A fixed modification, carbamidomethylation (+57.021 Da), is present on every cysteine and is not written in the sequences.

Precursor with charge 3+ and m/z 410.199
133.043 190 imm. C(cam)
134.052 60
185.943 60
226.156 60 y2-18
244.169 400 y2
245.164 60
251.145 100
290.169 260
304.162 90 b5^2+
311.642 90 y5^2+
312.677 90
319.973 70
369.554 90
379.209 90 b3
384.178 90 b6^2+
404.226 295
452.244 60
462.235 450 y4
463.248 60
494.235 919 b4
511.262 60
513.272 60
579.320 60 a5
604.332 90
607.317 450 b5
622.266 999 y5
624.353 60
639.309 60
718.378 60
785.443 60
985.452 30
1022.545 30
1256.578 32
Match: LHQDICSMPK, probability 0.99
Mods: only the fixed ones
Theoretical neutral mass: 1227.5740 Da
Intensity explained: 69%
Backbone bonds with an ion: 5 of 9
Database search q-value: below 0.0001

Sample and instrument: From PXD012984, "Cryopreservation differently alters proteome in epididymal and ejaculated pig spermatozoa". The sample under study is from Sus scrofa domesticus. Recorded for this sample: material: spermatozoa. Protein cleavage by trypsin. Mass spectrometer: TripleTOF 5600.